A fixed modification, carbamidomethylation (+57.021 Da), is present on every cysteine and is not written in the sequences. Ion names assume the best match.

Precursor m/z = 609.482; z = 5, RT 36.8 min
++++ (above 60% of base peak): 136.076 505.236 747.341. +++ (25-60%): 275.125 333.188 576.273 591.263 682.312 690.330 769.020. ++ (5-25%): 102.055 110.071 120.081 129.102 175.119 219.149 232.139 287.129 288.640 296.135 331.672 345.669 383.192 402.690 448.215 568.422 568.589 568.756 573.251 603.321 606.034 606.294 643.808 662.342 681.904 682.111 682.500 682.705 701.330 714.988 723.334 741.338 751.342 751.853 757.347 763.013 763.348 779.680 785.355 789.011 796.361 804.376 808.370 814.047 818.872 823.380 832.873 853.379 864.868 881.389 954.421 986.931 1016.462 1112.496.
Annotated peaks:
y1 +R: 175.119
y2 +G: 232.139
y3 +T: 333.188
y4 +D: 448.215
y5 +G: 505.236
y6 +A: 576.273
y6^2+: 288.640
y8 +GY: 796.361
y9 +G: 853.379
y10 +T: 954.421
y12 +GT: 1112.496
y19^2+: 986.931
y21^3+ +GI: 714.988
y22^3+ +P: 747.341
y23^3+ +N: 785.355
b2 +HH: 275.125
b6: 591.263
b6^2+: 296.135
b7 +V: 690.330
b7^2+: 345.669
b8 +N: 804.376
b8^2+: 402.690
b23^3+: 769.020
b24^3+ +Y: 823.380
b6-18: 573.251
b6-18^2+: 287.129
PGID internal: 383.192
imm. H: 110.071
imm. Y: 136.076
Match: HHGTTGVNPGIDTHNQQHGTTGGYAGDTGR 0.99
Modified residues: none | Monoisotopic mass: 3042.3677 Da | Matched intensity: 65% | Bond coverage: 17 of 29 | Observed mass: 3042.374 Da | Order not shown by the fragments: G3-G6, G10-I11, D12-H18, G19-T20

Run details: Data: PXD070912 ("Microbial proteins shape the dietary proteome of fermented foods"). Metaproteomic survey of 17 fermented foods, each analysed in triplicate, to measure how much microbial protein contributes to the food proteome. This subset holds three tempeh runs. Conditions of this sample: material: tempeh; extract: SDS lysate, S-Trap tryptic peptides. Protease: trypsin. Precursors were fragmented using HCD; instrument: Orbitrap Exploris 480.